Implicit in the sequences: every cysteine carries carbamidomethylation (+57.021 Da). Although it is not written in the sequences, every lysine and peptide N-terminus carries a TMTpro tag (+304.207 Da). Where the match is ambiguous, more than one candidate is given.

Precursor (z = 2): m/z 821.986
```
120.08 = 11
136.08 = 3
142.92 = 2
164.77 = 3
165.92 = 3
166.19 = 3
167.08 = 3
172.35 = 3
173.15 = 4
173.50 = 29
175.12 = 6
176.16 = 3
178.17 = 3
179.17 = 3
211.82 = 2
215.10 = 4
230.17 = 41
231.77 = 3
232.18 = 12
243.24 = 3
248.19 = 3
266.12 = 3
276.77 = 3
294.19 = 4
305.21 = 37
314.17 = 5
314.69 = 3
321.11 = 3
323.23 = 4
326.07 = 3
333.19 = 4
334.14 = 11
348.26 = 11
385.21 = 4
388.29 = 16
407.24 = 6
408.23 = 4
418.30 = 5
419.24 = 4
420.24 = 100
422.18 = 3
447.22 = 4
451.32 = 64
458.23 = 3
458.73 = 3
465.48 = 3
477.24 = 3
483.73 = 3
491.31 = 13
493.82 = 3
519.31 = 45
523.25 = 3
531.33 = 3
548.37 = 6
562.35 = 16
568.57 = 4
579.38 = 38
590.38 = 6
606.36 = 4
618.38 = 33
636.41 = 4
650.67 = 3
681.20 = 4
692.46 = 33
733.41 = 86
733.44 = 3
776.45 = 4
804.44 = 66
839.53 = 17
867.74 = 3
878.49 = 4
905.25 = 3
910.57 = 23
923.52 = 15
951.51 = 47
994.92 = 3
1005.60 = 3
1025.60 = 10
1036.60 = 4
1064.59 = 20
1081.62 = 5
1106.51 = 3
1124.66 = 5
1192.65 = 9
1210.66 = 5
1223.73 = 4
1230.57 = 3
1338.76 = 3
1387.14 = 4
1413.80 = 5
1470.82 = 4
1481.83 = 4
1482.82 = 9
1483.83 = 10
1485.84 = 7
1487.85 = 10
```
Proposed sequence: DVVDAFLQK (very strong, 99%)
PTMs: only the fixed ones
Share of listed intensity explained: 68%
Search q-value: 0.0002
Protein: Cytochrome P450 (Cyp2s1, D4A820)
Location: 266-274
Taxon: Rattus norvegicus
Residues whose order the peaks leave open: none
Annotated peaks: 420.24 [b1], 733.41 [b4], 804.44 [b5], 451.32 [y1], 951.51 [b6], 519.31 [b2], 579.38 [y2], 305.21 [cleaved tag], 618.38 [b3], 692.46 [y3], 910.57 [y5], 1064.59 [b7], 839.53 [y4], 562.35 [y2-NH3], 923.52 [a6], 491.31 [a2], 120.08 [imm. F], 334.14 [internal DAF], 1025.60 [y6], 1192.65 [b8], 590.38 [a3], 1124.66 [y7], 314.17 [internal VVD], 776.45 [a5], 447.22 [internal DAFL], 385.21 [internal VVDA], 1036.60 [a7], 215.10 [internal VD], 1223.73 [y8]

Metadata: Species of origin: Rattus norvegicus. Conditions of this sample: material: whole brain. Protease: trypsin. Which instrument and fragmentation? Orbitrap Fusion and HCD.